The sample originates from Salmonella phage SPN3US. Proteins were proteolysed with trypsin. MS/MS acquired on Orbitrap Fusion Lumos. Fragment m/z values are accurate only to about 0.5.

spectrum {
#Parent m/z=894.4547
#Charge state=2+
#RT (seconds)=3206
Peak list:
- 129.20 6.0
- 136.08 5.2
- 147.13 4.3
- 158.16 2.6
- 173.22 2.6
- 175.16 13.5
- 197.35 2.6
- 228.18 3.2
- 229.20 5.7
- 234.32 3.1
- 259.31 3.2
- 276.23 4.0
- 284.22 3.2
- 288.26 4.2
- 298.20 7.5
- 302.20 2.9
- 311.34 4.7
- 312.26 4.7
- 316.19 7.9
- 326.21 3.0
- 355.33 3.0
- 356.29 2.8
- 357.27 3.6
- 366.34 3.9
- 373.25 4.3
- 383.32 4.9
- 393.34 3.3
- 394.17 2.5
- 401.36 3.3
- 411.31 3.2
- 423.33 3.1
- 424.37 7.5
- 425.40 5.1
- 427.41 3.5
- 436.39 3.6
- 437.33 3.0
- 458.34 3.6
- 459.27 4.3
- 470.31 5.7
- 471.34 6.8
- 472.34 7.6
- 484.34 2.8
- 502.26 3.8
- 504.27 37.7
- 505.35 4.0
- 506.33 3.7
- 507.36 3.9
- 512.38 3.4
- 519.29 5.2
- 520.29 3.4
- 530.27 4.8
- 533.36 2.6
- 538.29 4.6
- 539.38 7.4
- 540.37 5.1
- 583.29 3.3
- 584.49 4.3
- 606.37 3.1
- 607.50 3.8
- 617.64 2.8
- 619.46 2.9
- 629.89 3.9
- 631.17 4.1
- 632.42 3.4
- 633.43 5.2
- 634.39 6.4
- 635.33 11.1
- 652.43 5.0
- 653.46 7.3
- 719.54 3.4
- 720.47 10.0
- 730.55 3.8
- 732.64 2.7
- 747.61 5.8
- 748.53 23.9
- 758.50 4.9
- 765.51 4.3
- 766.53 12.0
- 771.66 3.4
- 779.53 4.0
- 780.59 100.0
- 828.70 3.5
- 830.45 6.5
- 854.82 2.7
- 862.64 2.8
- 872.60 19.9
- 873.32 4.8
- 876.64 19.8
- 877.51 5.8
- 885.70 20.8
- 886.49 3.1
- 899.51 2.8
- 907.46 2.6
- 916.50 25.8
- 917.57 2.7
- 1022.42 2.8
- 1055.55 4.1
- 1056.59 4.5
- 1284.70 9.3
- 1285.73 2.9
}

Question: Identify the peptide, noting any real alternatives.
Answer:
  LDSITWRPVTDNNTR - 0.99

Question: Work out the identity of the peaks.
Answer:
ion	m/z
y1-NH3	158.16
y1	175.16
b2	229.20
y2	276.23
a3	288.26
b3-H2O	298.20
b3	316.19
y3-NH3	373.25
b4-H2O	411.31
a5	502.26
y4	504.27
y4 iso1	505.35
b5-H2O	512.38
b5	530.27
y5	619.46
y6	720.47
y13 2+	780.59
b7	872.60
parent-H2O 2+	885.70
y8	916.50
y8 iso1	917.57
y9-NH3	1055.55
b11	1284.70
b11 iso1	1285.73

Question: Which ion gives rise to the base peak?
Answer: For m/z 780.59, the assignment is y13 2+: the last 13 residues (SITWRPVTDNNTR), charge 2+.